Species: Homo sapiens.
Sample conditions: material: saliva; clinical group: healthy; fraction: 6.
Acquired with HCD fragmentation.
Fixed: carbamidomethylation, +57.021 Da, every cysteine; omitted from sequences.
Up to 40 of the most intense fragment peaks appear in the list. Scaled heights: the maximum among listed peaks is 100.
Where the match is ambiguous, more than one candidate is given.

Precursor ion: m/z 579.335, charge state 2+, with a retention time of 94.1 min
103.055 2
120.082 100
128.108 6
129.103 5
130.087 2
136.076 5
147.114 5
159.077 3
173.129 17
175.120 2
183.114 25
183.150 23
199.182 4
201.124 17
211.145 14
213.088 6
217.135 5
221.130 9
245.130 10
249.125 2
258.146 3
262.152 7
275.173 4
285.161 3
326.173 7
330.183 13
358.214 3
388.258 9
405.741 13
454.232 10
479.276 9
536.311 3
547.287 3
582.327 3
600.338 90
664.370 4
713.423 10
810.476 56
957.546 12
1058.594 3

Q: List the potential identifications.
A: VTFPIPDLQK
Posterior probability: 0.99
Could also be: nothing close

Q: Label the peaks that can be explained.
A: 120.082 (imm F) | 129.103 (y1-18) | 130.087 (y1-17) | 147.114 (y1) | 173.129 (a2) | 183.114 (b2-18) | 183.150 (internal PI-28) | 201.124 (b2) | 211.145 (internal PI) | 213.088 (internal PD) | 217.135 (internal FP-28) | 221.130 (internal TF-28) | 245.130 (internal FP) | 249.125 (internal TF) | 258.146 (y2-17) | 275.173 (y2) | 326.173 (internal IPD) | 330.183 (b3-18) | 358.214 (internal FPI) | 388.258 (y3) | 405.741 (y7^2+) | 454.232 (internal PDLQ) | 479.276 (y8^2+) | 536.311 (internal PIPDL) | 582.327 (y5-18) | 600.338 (y5) | 664.370 (internal PIPDLQ) | 713.423 (y6) | 810.476 (y7) | 957.546 (y8) | 1058.594 (y9)

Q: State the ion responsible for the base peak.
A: The ion at m/z 120.082 is imm F, corresponding to the immonium ion of phenylalanine.

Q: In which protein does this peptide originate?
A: Insulin-degrading enzyme (IDE, P14735), residues 315 to 324.

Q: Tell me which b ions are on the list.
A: b2.

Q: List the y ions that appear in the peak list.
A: y1, y2, y3, y5, y6, y7, y8 and y9.